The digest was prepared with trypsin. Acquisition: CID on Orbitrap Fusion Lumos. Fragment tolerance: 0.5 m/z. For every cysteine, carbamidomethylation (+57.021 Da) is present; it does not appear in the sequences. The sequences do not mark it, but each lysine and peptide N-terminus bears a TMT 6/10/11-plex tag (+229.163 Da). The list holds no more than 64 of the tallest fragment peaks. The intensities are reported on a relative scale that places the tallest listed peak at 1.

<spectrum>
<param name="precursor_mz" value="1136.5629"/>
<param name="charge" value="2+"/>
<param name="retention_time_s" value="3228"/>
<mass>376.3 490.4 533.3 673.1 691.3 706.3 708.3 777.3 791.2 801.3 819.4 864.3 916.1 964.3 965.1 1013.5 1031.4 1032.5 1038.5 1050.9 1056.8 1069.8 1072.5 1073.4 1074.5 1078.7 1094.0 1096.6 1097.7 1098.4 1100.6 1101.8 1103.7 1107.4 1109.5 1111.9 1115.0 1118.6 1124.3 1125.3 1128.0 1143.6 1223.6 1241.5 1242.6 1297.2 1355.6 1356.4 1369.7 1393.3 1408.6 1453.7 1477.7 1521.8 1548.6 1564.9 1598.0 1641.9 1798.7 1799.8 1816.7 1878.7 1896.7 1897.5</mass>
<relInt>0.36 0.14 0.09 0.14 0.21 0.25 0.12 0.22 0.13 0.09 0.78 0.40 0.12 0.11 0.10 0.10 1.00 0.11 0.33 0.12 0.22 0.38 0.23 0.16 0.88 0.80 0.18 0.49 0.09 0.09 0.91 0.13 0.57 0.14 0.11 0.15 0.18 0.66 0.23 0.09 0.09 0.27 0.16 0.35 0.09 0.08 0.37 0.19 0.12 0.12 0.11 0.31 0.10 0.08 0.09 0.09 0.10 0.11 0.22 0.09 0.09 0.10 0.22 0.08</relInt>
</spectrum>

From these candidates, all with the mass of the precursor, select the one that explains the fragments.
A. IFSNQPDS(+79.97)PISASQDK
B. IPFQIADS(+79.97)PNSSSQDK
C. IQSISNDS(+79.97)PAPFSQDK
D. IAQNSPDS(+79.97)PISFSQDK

Result: A, IFSNQPDS(+79.97)PISASQDK.

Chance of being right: 95%
Peak assignments: 376.3: y1; 706.3: y4; 777.3: y5; 864.3: y6; 1074.5: y8; 1241.5: y9; 1453.7: y11; 490.4: b2; 691.3: b4; 819.4: b5; 1031.4: b7; 1408.6: b10; 1896.7: b15; 1143.6: y9-H3PO4; 1223.6: y9-H2O; 1355.6: y11-H3PO4; 801.3: b5-H2O; 1013.5: b7-H2O; 1100.6: b8-H3PO4; 1477.7: b11-H2O; 1548.6: b12-H2O; 1798.7: b15-H3PO4; 1878.7: b15-H2O; 1032.5: b7 13C; 1242.6: y9 13C; 1799.8: b15-H3PO4 13C; 1897.5: b15 13C